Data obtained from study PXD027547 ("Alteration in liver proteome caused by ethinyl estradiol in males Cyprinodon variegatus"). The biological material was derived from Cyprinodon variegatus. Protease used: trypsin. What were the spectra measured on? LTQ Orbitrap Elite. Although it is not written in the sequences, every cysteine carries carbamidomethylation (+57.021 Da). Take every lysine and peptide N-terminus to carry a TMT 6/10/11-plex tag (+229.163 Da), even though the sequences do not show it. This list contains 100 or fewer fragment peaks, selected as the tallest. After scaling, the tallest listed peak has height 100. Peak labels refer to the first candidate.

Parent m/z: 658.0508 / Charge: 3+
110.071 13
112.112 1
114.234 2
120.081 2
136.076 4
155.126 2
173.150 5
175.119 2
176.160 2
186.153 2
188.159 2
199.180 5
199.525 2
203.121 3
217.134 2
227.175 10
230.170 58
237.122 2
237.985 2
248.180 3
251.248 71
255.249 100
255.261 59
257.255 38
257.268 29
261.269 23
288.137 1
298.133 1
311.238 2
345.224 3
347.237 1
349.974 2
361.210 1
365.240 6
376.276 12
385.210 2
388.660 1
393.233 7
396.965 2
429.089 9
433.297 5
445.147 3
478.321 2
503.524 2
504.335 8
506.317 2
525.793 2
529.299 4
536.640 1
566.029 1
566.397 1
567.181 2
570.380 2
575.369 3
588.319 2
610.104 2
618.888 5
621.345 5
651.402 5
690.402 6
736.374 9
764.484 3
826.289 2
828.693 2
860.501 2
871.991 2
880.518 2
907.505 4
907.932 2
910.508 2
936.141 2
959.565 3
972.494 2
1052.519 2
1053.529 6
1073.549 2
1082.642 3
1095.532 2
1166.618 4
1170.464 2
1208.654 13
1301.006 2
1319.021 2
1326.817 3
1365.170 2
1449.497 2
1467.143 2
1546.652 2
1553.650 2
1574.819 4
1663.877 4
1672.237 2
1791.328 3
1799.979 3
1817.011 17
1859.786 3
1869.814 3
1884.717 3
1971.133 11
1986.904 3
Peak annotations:
376.276  y1 +K
504.335  y2 +Q
651.402  y3 +F
764.484  y4 +I
618.888  y6(2+) +KD
393.233  b1 +Y
506.317  b2 +I
621.345  b3 +D
736.374  b4 +D
1208.654  b6 +KD
365.240  a1
478.321  a2
120.081  Imm-F
136.076  Imm-Y
230.170  tag ion
Candidates:
1. YIDDKDIFQK: highly likely, 90%
Modified residues: only the fixed ones | Calculated mass: 1971.1286 Da | Precursor neutral mass: 1971.131 Da